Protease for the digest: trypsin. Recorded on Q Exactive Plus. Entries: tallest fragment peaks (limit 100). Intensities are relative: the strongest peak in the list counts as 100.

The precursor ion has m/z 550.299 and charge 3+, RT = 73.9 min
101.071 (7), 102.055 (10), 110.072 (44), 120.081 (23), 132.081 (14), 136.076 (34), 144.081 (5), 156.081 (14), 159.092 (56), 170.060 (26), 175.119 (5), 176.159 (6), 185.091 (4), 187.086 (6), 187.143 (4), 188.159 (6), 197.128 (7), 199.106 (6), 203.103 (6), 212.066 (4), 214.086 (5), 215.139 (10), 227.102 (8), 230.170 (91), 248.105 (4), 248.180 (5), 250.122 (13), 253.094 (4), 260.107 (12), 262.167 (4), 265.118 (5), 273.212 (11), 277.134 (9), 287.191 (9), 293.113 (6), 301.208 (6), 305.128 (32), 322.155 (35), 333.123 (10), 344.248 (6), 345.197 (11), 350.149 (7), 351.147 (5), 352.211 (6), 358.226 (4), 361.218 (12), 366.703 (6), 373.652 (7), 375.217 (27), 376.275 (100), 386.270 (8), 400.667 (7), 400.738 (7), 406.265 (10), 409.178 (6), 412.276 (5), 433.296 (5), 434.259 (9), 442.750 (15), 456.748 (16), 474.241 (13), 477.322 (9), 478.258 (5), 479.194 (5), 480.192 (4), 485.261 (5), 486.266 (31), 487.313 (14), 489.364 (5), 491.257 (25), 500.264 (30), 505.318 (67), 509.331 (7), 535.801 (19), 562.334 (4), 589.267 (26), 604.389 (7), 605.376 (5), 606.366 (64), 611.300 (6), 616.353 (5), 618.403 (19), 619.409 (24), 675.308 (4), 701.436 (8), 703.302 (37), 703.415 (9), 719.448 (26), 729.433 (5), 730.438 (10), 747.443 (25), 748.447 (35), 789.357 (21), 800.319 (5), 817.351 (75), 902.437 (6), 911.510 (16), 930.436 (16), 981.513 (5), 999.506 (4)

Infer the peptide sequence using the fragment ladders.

The neutral mass calculated from the precursor m/z 550.299 and charge 3+ is 1647.875 Da.

Take water plus a proton (19.018) as the start and read the y series from the C-terminus:
y1 376.275: +357.257 = K(+229.16)
y2 505.318: +129.043 = E
y3 606.366: +101.048 = T
y4 719.448: +113.082 = L/I
How far from the last y ion to MH+? 929.43 = an open gap

b series read N-terminus first; origin at a proton (1.007):
b1 345.197: +344.190 = D with the terminal +229.16
b2 474.241: +129.044 = E
b3 589.267: +115.026 = D
b5 817.351: +228.084 = a gap that could be M + P, or N + N
b6 930.436: +113.085 = L/I

Partial sequence: (+229.16)-DED{228.084}LLTEK(+229.16). Read L as L or I.

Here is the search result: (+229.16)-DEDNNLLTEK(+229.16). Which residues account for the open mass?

228.084 = NN (calculated 228.086)
Its calculated mass is 1647.872 Da, and the precursor gives 1647.875.

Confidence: almost certain, 99%
Peak identities: 376.28 y1, 505.32 y2, 606.37 y3, 719.45 y4, 345.20 b1, 474.24 b2, 589.27 b3, 817.35 b5, 930.44 b6, 487.31 y2-18, 701.44 y4-18, 800.32 b5-17, 789.36 a5, 902.44 a6, 102.06 imm. E, 230.17 intact tag